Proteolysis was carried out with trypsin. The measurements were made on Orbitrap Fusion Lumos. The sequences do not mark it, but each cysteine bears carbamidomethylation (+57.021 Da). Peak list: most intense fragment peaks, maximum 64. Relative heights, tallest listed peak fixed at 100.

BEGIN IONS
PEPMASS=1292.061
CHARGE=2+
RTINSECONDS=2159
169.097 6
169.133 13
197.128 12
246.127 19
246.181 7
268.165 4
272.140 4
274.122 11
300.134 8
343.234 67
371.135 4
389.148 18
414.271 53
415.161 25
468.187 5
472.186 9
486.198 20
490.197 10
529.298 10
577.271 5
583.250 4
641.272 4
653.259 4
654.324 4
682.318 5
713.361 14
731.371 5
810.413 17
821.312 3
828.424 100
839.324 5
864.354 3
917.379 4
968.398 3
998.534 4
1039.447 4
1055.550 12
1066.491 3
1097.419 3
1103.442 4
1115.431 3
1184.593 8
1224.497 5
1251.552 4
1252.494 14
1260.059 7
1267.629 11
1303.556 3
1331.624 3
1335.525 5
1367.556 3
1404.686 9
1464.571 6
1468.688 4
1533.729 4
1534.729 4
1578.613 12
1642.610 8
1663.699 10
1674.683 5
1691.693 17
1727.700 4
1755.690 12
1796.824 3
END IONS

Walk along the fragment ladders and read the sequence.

Precursor (2+) at m/z 1292.061: neutral mass 2582.107 Da.

In the y series, reading runs from the C-terminus and begins at water plus a proton (19.018):
y2 246.181: +227.163 = a gap, perhaps K + V
y3 343.234: +97.053 = P
y4 414.271: +71.037 = A
y5 529.298: +115.027 = D
y? 731.371: +202.073 = a gap, perhaps A + M, or D + S
y? 828.424: +97.053 = P
y? 998.534: +170.110 = a gap, perhaps A + V, or G + L/I
y? 1055.550: +57.016 = G
y? 1184.593: +129.043 = E
y? 1331.624: +147.031 = M(+15.99)
y? 1468.688: +137.064 = H
The whole peptide (MH+) lies 1114.43 above the last y ion, matching a gap that this step does not resolve

b ladder as read from the N-terminus, with a proton (1.007) as the base:
b2 274.122: +273.115 = a gap, perhaps C(+57.02) + L/I, or S + W
b3 389.148: +115.026 = D
b4 490.197: +101.049 = T
b5 653.259: +163.062 = Y
b? 839.324: +186.065 = a gap, perhaps W, or A + D, or E + G
b? 1115.431: +276.107 = a gap, perhaps E + F
b? 1252.494: +137.063 = H
b? 1642.610: +390.116 = a gap that this step does not resolve
b? 1755.690: +113.080 = L/I

b 1642.610 plus y 998.534 differs from the neutral mass plus two protons by 57.02 = G

So far the sequence reads <273.115>DTY<186.065><276.107>HM(ox)EGGLP<202.073>DAP<227.163>, with masses in place of the unread parts. Each L may be isoleucine.

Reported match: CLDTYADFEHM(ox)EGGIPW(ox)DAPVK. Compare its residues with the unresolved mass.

C(cam)L weighs 273.115, for the gap of 273.115.
AD weighs 186.064, for the gap of 186.065.
FE weighs 276.111, for the gap of 276.107.
W(ox) weighs 202.074, for the gap of 202.073.
VK weighs 227.163, for the gap of 227.163.
Its calculated mass is 2582.109 Da, and the precursor gives 2582.107.

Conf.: 0.90
Identified fragments: 169.097 [int(AP)] | 169.133 [int(PV-CO)] | 197.128 [int(PV)] | 246.127 [a2] | 246.181 [y2] | 268.165 [int(GIP)] | 272.140 [int(PW(ox)-CO)] | 274.122 [b2] | 300.134 [int(PW(ox))] | 343.234 [y3] | 371.135 [b3-H2O] | 389.148 [b3] | 414.271 [y4] | 415.161 [int(PW(ox)D)] | 472.186 [b4-H2O] | 486.198 [int(PW(ox)DA)] | 490.197 [b4] | 529.298 [y5] | 583.250 [int(PW(ox)DAP)] | 653.259 [b5] | 682.318 [int(PW(ox)DAPV)] | 713.361 [y6-H2O] | 731.371 [y6] | 810.413 [y7-H2O] | 821.312 [b7-H2O] | 828.424 [y7] | 839.324 [b7] | 998.534 [y9] | 1055.550 [y10] | 1097.419 [b9-H2O] | 1115.431 [b9] | 1184.593 [y11] | 1224.497 [a10] | 1252.494 [b10] | 1260.059 [parent-CH4SO 2+] | 1267.629 [y12-CH4SO] | 1331.624 [y12] | 1335.525 [b11-CH4SO] | 1404.686 [y13-CH4SO] | 1464.571 [b12-CH4SO] | 1468.688 [y13] | 1533.729 [y14-CH4SO] | 1534.729 [y14-CH4SO isotope] | 1578.613 [b14-CH4SO] | 1642.610 [b14] | 1691.693 [b15-CH4SO] | 1727.700 [a15] | 1755.690 [b15]